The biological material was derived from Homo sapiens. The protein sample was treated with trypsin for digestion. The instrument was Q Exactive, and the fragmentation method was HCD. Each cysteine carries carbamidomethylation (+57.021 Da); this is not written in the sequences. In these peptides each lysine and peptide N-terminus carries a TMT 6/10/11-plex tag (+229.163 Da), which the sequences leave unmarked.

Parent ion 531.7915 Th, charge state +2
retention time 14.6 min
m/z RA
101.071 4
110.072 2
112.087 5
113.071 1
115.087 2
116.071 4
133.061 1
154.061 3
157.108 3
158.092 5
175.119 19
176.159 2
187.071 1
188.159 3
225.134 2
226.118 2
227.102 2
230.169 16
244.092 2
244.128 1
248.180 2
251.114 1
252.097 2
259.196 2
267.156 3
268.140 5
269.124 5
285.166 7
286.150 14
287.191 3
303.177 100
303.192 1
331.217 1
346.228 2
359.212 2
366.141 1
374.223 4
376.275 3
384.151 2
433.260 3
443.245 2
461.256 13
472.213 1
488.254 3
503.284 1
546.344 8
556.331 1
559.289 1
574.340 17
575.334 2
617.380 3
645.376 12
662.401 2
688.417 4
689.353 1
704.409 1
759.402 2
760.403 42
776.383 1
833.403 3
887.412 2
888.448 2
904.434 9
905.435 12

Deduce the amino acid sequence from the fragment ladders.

A precursor at m/z 531.7915 with charge 2+ means a neutral mass of 1061.568 Da.

Beginning at water plus a proton (19.018), read the y ions from the C-terminus:
y1 175.119: +156.101 = R
y2 303.177: +128.058 = Q
y? 689.353: +386.176 = unidentified residues
y? 776.383: +87.030 = S
From the final y ion to the whole peptide (MH+): 286.19 = G with the terminal +229.16

From the N-terminus, the b series, with one proton (1.007) as its origin:
b1 287.191: +286.184 = G with the terminal +229.16
b2 374.223: +87.032 = S
b3 461.256: +87.033 = S
b4 574.340: +113.084 = L/I
b5 645.376: +71.036 = A
b6 760.403: +115.027 = D
Mass difference, last b ion to MH+ minus H2O: 284.16 = a gap consistent with Q + R

The peptide comes out as GSSLADQR, calculated mass 1061.567 Da. Note that the steps do not separate L from I.

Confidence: 99%
Peaks accounted for: 303.177 (y2), 760.403 (b6), 175.119 (y1), 574.340 (b4), 230.169 (whole tag), 286.150 (y2-NH3), 461.256 (b3), 645.376 (b5), 546.344 (a4), 285.166 (y2-H2O), 158.092 (y1-NH3), 112.087 (imm(R-NH3)), 374.223 (b2), 101.071 (imm(Q)), 433.260 (a3), 287.191 (b1), 617.380 (a5), 157.108 (y1-H2O), 443.245 (b3-H2O), 244.092 (internal DQ), 346.228 (a2), 259.196 (a1), 556.331 (b4-H2O), 187.071 (internal AD), 776.383 (y7), 472.213 (y4-NH3), 689.353 (y6)